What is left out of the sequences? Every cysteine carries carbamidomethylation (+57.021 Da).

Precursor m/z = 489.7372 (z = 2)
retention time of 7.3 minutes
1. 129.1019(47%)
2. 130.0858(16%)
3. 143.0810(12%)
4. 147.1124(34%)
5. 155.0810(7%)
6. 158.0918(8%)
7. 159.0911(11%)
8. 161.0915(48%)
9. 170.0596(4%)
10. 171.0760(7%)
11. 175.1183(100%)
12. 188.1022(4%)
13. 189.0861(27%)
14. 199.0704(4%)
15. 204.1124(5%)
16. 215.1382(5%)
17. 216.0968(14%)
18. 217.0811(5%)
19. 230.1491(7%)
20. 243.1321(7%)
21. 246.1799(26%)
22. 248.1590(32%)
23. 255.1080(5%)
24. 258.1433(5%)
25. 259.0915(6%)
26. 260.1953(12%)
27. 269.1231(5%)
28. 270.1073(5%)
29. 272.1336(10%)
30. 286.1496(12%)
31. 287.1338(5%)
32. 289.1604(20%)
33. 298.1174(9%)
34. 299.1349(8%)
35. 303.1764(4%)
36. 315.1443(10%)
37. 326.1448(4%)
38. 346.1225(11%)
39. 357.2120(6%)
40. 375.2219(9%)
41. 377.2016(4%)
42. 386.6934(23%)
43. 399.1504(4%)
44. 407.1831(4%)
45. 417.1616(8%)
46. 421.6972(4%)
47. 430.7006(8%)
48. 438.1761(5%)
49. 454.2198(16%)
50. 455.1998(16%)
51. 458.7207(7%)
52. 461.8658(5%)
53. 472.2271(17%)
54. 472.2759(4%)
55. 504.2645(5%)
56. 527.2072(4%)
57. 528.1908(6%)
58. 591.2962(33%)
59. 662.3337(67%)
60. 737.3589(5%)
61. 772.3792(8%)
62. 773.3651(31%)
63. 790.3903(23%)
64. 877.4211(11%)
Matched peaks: y(1)+ 147.11, y(2)+ 246.18, y(3)+ 375.22, y(4)+ 504.26, y(5)+ 591.30, y(6)+ 662.33, y(7)+ 790.39, y(8)+ 877.42, b(2)+ 189.09, y(1)-H2O+ 129.10, y(1)-NH3+ 130.09, y(3)-H2O+ 357.21, y(7)-H2O+ 772.38, y(7)-NH3+ 773.37, y(7)-H2O++ 386.69, y(8)-NH3++ 430.70, b(2)-H2O+ 171.08, b(3)-H2O+ 299.13, a(2)+ 161.09, internal-SQ-CO 188.10, internal-SE-H2O 199.07, internal-SQ 216.10, internal-SE 217.08, internal-EE 259.09, internal-SQA-H2O 269.12, internal-SQA 287.13, internal-SEE 346.12, internal-ASEE 417.16
First choice: TSQASEEVK
Posterior probability: 99%
PTMs: none | Chemical formula: C39H67N11O18 | Calculated mass: 977.4666 Da | Precursor error: -6.8 ppm | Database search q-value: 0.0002 | Protein: Titin (Ttn, A2ASS6) | Taxon: Mus musculus | Stretches of unproven order: none

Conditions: This one is from Mus musculus. The protein sample was treated with trypsin for digestion. Mass spectrometer: Q Exactive HF. Fragmentation method: HCD.